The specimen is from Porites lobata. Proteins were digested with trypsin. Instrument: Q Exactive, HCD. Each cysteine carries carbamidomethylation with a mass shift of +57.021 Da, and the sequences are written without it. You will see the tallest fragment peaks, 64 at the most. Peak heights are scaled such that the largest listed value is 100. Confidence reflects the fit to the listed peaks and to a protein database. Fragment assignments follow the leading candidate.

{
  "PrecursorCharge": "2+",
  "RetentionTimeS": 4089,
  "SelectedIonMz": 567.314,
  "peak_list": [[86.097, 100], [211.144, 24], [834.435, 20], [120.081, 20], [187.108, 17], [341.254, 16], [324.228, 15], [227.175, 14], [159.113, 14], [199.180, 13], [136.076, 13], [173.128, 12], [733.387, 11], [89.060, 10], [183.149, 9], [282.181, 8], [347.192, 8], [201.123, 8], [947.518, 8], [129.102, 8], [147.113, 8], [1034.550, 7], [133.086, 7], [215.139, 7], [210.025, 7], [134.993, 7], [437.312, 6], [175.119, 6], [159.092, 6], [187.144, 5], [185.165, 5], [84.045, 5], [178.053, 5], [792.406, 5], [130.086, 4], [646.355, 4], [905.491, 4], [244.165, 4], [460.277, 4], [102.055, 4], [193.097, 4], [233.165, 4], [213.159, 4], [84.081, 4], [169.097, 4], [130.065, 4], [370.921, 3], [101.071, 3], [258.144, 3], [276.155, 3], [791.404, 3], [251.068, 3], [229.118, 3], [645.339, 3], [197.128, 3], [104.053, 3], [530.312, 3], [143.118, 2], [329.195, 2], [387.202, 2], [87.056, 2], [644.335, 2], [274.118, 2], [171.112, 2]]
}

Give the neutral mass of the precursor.
Subtract 1.00728 from the m/z and multiply the result by 2: 1132.613 Da.

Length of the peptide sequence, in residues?
Residues: 10.

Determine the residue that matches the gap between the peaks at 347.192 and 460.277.
gap=113.085; residue=leucine or isoleucine (L/I); residue mass=113.084

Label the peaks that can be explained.
147.113 [y1+], 276.155 [y2+], 347.192 [y3+], 460.277 [y4+], 646.355 [y5+], 733.387 [y6+], 834.435 [y7+], 947.518 [y8+], 1034.550 [y9+], 187.108 [b2+], 129.102 [y1-H2O+], 130.086 [y1-NH3+], 258.144 [y2-H2O+], 169.097 [b2-H2O+], 282.181 [b3-H2O+], 159.113 [a2+], 173.128 [internal SI-CO], 187.144 [internal IT-CO], 197.128 [internal IT-H2O], 201.123 [internal SI], 215.139 [internal IT], 274.118 [internal SW], 387.202 [internal SWL], 84.045 [E-H2O immonium], 84.081 [K-NH3 immonium], 86.097 [L/I immonium], 102.055 [E immonium], 159.092 [W immonium]

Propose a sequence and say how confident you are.
VSITSWLAEK (confidence 0.99)

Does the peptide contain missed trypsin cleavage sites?
No missed sites.